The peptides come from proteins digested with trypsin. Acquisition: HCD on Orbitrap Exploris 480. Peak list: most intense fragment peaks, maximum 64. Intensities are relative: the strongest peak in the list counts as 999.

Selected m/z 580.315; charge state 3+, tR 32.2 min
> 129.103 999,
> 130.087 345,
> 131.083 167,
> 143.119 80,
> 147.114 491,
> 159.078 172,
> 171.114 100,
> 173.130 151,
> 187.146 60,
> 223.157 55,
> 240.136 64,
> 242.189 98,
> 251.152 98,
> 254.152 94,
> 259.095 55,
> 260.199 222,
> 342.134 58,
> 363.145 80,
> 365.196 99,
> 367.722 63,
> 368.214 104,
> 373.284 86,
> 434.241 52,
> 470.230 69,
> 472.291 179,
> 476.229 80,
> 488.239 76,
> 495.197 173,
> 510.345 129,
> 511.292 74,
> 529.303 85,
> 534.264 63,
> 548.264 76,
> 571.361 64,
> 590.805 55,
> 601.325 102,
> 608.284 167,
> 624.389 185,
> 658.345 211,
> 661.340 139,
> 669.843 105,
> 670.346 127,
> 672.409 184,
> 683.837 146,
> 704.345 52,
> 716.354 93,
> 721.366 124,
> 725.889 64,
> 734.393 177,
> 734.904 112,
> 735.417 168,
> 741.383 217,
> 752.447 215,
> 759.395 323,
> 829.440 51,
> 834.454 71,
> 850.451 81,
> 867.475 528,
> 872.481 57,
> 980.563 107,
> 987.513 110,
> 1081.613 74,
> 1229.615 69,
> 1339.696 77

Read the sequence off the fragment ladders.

A precursor at m/z 580.315 with charge 3+ means a neutral mass of 1737.923 Da.

y ladder as read from the C-terminus, with water plus a proton (19.018) as the base:
y1 147.114: +128.096 = K
y2 260.199: +113.085 = L/I
y3 373.284: +113.085 = L/I
y4 510.345: +137.061 = H
y5 624.389: +114.044 = N
y6 752.447: +128.058 = Q
y7 867.475: +115.028 = D
y8 980.563: +113.088 = L/I
y9 1081.613: +101.050 = T
y11 1339.696: +258.083 = tentatively E + E
Beyond the last y ion, up to the whole peptide (MH+): 399.23 = a gap of unknown composition

In the b series, reading runs from the N-terminus and begins at a proton (1.007):
b2 159.078: +158.071 = maybe A + S, or G + T; order not shown
b? 529.303: +370.225 = a gap of unknown composition
b? 658.345: +129.042 = E
b? 759.395: +101.050 = T
b? 872.481: +113.086 = L/I
b? 987.513: +115.032 = D
b? 1229.615: +242.102 = maybe N + Q; order not shown

Across the two ladders, b 159.078 to the complement of y 1339.696: 241.16 = maybe K + L/I; order not shown
Across the two ladders, b 529.303 to the complement of y 1339.696: 129.06 = E

These steps get as far as {158.071}{241.16}EETLDQNHLLK, leaving the gaps open. Each L may be isoleucine.

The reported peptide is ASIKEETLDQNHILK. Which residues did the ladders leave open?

158.071 = AS (calculated 158.069)
241.16 = IK (calculated 241.179)
Whole peptide: calculated 1737.926 Da, measured 1737.923.

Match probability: 0.99
Assigned peaks:
| m/z | ion |
|---|---|
| 147.114 | y1 |
| 260.199 | y2 |
| 373.284 | y3 |
| 187.146 | y3++ |
| 510.345 | y4 |
| 624.389 | y5 |
| 752.447 | y6 |
| 867.475 | y7 |
| 434.241 | y7++ |
| 980.563 | y8 |
| 1081.613 | y9 |
| 1339.696 | y11 |
| 670.346 | y11++ |
| 734.393 | y12++ |
| 834.454 | y14++ |
| 159.078 | b2 |
| 529.303 | b5 |
| 658.345 | b6 |
| 759.395 | b7 |
| 872.481 | b8 |
| 987.513 | b9 |
| 1229.615 | b11 |
| 683.837 | b12++ |
| 129.103 | y1-H2O |
| 130.087 | y1-NH3 |
| 242.189 | y2-H2O |
| 735.417 | y6-NH3 |
| 368.214 | y6-NH3++ |
| 850.451 | y7-NH3 |
| 725.889 | y12-NH3++ |
| 254.152 | b3-H2O |
| 511.292 | b5-H2O |
| 741.383 | b7-H2O |
| 131.083 | a2 |
| 223.157 | HI-CO internal |
| 251.152 | HI internal |
| 259.095 | EE internal |
| 365.196 | NHI internal |
| 488.239 | KEET internal |
| 495.197 | DQNH internal |